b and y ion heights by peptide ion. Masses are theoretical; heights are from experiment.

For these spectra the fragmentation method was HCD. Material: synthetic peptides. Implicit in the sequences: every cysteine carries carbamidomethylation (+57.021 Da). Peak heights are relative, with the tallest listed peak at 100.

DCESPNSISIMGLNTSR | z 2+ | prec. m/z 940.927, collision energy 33
• 175.119/11 y1
• 262.151/4 y2
• 276.065/37 b2
• 363.199/6 y3
• 405.107/21 b3
• 477.242/17 y4
• 492.139/13 b4
• 590.326/6 y5
• 647.347/41 y6
• 695.361/12 y13^2
• 778.388/45 y7
• 790.267/4 b7
• 891.472/22 y8
• 903.351/3 b8
• 978.504/100 y9
• 990.383/3 b9
• 1091.588/20 y10
• 1178.620/19 y11
• 1292.663/10 y12
• 1389.715/65 y13
• 1476.748/14 y14
• 1605.790/5 y15

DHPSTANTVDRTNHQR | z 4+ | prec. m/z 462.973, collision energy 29
• 175.119/10 y1
• 220.622/4 y3^2
• 253.093/100 b2
• 271.148/5 y6^3
• 303.178/7 y2
• 342.513/5 y8^3
• 350.146/2 b3
• 376.195/8 y9^3
• 406.218/22 y6^2
• 437.178/4 b4
• 440.236/5 y3
• 463.731/75 y7^2
• 513.265/81 y8^2
• 532.933/36 y14^3
• 538.226/20 b5
• 554.279/3 y4
• 563.789/76 y9^2
• 609.263/20 b6
• 620.811/72 y10^2
• 648.302/10 b12^2
• 655.327/3 y5
• 656.329/21 y11^2
• 706.853/22 y12^2
• 723.306/15 b7
• 750.369/48 y13^2
• 824.353/6 b8

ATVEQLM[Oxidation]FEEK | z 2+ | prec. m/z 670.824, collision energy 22
• 147.113/15 y1
• 173.092/33 b2
• 272.160/11 b3
• 276.155/24 y2
• 401.203/31 b4
• 405.198/17 y3
• 406.697/1 y6^2
• 470.726/7 y7^2
• 529.262/18 b5
• 535.247/18 y8^2
• 552.266/36 y4
• 584.781/100 y9^2
• 635.305/20 y10^2
• 642.346/16 b6
• 699.302/50 y5
• 789.381/11 b7
• 812.386/47 y6
• 936.450/5 b8
• 940.444/55 y7
• 1065.492/6 b9
• 1069.487/75 y8
• 1168.555/26 y9
• 1194.535/5 b10
• 1269.603/1 y10

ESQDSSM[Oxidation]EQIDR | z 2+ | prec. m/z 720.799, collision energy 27
• 175.119/38 y1
• 290.146/95 y2
• 403.230/62 y3
• 531.289/54 y4
• 612.762/34 y10^2
• 656.278/36 y11^2
• 660.331/47 y5
• 807.367/30 y6
• 894.399/75 y7
• 981.431/73 y8
• 1096.458/100 y9